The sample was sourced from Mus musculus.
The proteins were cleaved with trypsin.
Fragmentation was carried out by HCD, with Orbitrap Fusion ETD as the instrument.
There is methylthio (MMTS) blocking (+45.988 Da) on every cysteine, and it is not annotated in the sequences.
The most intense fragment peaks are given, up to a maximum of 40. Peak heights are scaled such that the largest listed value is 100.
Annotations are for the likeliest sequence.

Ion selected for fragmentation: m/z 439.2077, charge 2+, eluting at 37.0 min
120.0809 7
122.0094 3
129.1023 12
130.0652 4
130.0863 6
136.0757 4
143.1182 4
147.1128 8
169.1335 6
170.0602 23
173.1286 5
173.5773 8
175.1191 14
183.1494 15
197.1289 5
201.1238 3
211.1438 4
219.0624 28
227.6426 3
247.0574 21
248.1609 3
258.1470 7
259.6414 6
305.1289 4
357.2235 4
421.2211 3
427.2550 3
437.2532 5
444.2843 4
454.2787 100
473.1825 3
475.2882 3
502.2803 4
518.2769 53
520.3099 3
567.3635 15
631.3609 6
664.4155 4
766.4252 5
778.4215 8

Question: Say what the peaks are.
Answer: 175.1191 [y1], 421.2211 [y3], 518.2769 [y4], 259.6414 [y4²⁺], 631.3609 [y5], 247.0574 [b2], 305.1289 [y2-NH3], 357.2235 [y3-CH4SO], 454.2787 [y4-CH4SO], 227.6426 [y4-CH4SO²⁺], 567.3635 [y5-CH4SO], 664.4155 [y6-CH4SO], 122.0094 [a1], 219.0624 [a2]

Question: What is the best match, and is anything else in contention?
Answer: CPIPVM[+15.9949]R
ID confidence: 0.95

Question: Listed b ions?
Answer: b2.

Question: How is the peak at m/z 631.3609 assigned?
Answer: Assignment for m/z 631.3609: y5, i.e. the last 5 residues (IPVMR), charge 1+.

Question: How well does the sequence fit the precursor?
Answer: The error is -1.3 ppm, given a calculated m/z of 439.2083.

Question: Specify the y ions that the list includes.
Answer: y1, y3, y4 and y5.